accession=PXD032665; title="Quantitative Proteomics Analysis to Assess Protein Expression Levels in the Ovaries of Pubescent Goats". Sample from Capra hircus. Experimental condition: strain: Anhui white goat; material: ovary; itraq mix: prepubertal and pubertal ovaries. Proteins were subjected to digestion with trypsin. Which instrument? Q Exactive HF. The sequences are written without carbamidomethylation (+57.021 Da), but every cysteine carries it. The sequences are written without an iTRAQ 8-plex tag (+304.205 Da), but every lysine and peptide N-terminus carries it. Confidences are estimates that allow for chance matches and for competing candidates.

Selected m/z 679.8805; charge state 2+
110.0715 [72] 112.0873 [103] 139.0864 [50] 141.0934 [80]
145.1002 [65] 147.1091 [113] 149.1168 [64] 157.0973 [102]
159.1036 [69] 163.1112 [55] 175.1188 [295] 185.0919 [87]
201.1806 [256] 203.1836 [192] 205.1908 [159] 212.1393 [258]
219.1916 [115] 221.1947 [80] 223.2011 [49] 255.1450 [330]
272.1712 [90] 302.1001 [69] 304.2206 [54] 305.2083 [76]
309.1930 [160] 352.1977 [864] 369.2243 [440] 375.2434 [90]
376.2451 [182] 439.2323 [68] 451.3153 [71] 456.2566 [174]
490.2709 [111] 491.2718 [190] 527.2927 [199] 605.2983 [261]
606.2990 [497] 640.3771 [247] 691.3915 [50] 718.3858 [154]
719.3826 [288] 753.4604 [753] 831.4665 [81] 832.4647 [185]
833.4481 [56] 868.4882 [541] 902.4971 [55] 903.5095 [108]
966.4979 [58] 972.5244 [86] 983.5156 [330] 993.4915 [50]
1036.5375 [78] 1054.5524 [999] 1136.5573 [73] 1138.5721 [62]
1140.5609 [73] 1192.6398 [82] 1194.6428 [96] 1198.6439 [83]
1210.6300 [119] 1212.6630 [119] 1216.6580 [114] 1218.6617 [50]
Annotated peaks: y1 at 175.1188 | y2 at 272.1712 | y3 at 369.2243 | y4 at 456.2566 | y5 at 527.2927 | y6 at 640.3771 | y7 at 753.4604 | y8 at 868.4882 | y9 at 983.5156 | b1 at 376.2451 | b2 at 491.2718 | b3 at 606.2990 | b4 at 719.3826 | b5 at 832.4647 | b6 at 903.5095 | y2-NH3 at 255.1450 | y3-NH3 at 352.1977 | y4-NH3 at 439.2323 | y9-NH3 at 966.4979 | b7-H2O at 972.5244 | a4 at 691.3915 | internal-SP-CO at 157.0973 | internal-SP at 185.0919 | imm(R-NH3) at 112.0873
Best hit: ADDILASPPR - 99%
Elemental formula: C52[13C]7H99N16[15N]O19
Calculated mass: 1357.7508 Da
Mass error: -3.2 ppm
Cleavages seen: 9 of 9
Observed mass: 1357.746 Da